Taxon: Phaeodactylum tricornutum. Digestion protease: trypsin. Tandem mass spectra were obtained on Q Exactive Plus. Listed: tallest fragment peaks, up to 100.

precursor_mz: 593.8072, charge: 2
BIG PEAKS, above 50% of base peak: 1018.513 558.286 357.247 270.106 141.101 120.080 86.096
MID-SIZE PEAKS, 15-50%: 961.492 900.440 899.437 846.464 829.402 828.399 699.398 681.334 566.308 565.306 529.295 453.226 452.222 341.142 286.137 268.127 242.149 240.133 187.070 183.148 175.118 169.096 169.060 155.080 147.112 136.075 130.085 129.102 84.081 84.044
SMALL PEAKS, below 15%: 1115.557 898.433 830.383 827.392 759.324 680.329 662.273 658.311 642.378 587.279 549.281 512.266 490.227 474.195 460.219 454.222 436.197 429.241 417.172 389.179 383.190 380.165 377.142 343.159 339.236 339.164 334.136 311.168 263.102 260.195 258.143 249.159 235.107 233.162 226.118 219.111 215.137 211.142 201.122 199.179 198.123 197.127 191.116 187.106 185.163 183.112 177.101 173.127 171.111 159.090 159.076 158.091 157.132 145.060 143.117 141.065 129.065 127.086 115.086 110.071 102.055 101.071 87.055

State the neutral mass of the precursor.
M = (m/z − 1.00728) × 2 = 1185.600 Da.

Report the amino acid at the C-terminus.
Lysine, i.e. K.

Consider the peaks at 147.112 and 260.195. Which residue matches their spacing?
The interval measures 113.083 and matches leucine or isoleucine (L/I), residue mass 113.084.

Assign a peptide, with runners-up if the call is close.
APGDFGLD(cam)PLK
ID confidence: 0.90
Close rivals: n/a

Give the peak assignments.
* 147.112 = y1
* 260.195 = y2
* 357.247 = y3
* 529.295 = y4
* 642.378 = y5
* 699.398 = y6
* 846.464 = y7
* 961.492 = y8
* 1018.513 = y9
* 1115.557 = y10
* 558.286 = y10²⁺
* 169.096 = b2
* 226.118 = b3
* 341.142 = b4
* 658.311 = b7
* 129.102 = y1-H2O
* 130.085 = y1-NH3
* 339.236 = y3-H2O
* 512.266 = y4-NH3
* 549.281 = y10-H2O²⁺
* 141.101 = a2
* 198.123 = a3
* 127.086 = int(PG-CO)
* 143.117 = int(GL-CO)
* 155.080 = int(PG)
* 171.111 = int(GL)
* 183.148 = int(PL-CO)
* 211.142 = int(PL)
* 235.107 = int(DF-CO)
* 258.143 = int(LD(cam)-CO)
* 263.102 = int(DF)
* 270.106 = int(D(cam)P)
* 286.137 = int(LD(cam))
* 343.159 = int(GLD(cam))
* 377.142 = int(GDFG)
* 383.190 = int(LD(cam)P)
* 417.172 = int(PGDF)
* 474.195 = int(PGDFG)
* 490.227 = int(FGLD(cam))
* 587.279 = int(PGDFGL)
* 84.081 = K-NH3 immonium
* 86.096 = L/I immonium
* 120.080 = F immonium

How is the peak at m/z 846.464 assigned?
Assignment for m/z 846.464: y7, i.e. the last 7 residues (FGLDPLK), charge 1+.

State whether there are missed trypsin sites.
No missed sites.